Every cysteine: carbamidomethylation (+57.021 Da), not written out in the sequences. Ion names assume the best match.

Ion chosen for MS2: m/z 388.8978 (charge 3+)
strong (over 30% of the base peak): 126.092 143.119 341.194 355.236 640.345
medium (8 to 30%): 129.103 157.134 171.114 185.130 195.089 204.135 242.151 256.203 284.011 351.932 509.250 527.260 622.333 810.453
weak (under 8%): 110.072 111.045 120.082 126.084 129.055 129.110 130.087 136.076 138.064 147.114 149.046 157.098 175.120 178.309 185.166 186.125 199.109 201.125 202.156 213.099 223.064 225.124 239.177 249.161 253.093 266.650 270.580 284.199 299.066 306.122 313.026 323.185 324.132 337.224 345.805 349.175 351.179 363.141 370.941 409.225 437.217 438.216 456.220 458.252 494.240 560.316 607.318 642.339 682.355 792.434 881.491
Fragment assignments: imm(H) (110.072), imm(K(ac)-NH3) (126.092), y1-H2O (129.103), y1-NH3 (130.087), a2 (143.119), y1 (147.114), LA-CO internal (157.134), b2 (171.114), LA internal (185.130), y2-H2O (186.125), HG internal (195.089), y2 (204.135), AK[Acetyl] internal (242.151), DH internal (253.093), a3 (256.203), b3 (284.199), y3-H2O (323.185), ADH internal (324.132), b4-H2O (337.224), y3 (341.194), b4 (355.236), LADH internal (437.217), y4-H2O (438.216), y4 (456.220), y5-H2O (509.250), y5 (527.260), y6-H2O (622.333), y6 (640.345), y7-H2O (792.434), y7 (810.453), y8 (881.491)
Shortlist:
1. AVLAK[Acetyl]LADHGK (95%)
Calculated monoisotopic mass: 1163.6663 Da; Mass error: +4.6 ppm; Matched intensity: 81%; Backbone bonds with an ion: 9 of 10; Source protein: 5'-nucleotidase domain-containing protein 3 (NT5DC3, Q86UY8); Protein positions: 283-293; Observed mass: 1163.672 Da; Order not fixed by the main ion series: A1-V2

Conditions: The sample analysed here came from Homo sapiens. Digestion of the proteins employed trypsin. Note that fragmentation was by HCD.